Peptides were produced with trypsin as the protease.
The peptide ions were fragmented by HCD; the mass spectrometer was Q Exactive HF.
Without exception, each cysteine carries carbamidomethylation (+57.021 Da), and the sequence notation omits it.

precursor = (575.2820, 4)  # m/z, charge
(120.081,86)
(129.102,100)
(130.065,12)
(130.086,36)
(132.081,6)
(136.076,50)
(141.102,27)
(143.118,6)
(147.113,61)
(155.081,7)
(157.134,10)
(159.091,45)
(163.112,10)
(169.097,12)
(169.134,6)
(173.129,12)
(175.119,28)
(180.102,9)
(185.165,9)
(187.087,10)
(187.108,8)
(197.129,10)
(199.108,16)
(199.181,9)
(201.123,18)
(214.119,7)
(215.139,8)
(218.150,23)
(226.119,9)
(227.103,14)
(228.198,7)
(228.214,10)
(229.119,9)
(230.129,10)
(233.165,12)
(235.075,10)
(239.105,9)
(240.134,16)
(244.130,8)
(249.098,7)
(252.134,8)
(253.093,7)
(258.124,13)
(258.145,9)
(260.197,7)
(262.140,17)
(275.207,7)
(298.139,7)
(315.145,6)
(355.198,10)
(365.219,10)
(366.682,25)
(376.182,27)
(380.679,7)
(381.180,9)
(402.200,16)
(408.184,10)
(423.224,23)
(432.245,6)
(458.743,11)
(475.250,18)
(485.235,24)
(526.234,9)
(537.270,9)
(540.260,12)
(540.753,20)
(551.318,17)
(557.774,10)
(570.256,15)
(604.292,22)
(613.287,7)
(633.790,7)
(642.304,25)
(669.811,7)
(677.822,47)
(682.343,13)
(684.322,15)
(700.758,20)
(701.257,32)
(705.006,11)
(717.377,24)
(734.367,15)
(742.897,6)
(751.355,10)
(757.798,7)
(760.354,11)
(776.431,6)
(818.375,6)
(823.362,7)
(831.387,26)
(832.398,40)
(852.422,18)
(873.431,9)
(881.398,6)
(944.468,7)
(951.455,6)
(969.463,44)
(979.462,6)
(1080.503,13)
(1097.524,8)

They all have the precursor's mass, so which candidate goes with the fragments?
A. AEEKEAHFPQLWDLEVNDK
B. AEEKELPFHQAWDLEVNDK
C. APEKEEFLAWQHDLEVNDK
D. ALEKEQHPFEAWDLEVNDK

Selected: C, APEKEEFLAWQHDLEVNDK. The matched b and y ions number 7 for A, 10 for B, 18 for C and 7 for D.

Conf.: confident, 99%
Assignments:
120.081 → imm. F
129.102 → y1-18
130.086 → y1-17
141.102 → a2
147.113 → y1
159.091 → imm. W
169.097 → b2
199.108 → PE-28 internal
201.123 → DL-28 internal
214.119 → VN internal
227.103 → PE internal
229.119 → DL internal
230.129 → AW-28 internal
240.134 → EK-18 internal
244.130 → y2-18
253.093 → HD internal
258.124 → AW internal
258.145 → EK internal
262.140 → y2
298.139 → b3
315.145 → WQ internal
355.198 → PEK internal
376.182 → y3
475.250 → y4
485.235 → y8(2+)
537.270 → b5-18
540.260 → y9-18(2+)
540.753 → y9-17(2+)
604.292 → y5
613.287 → PEKEE internal
633.790 → y10-17(2+)
642.304 → y10(2+)
677.822 → y11(2+)
684.322 → b6
717.377 → y6
734.367 → y12(2+)
760.354 → PEKEEF internal
831.387 → b7
832.398 → y7
944.468 → b8
951.455 → y8-18
969.463 → y8
1080.503 → y9-17
1097.524 → y9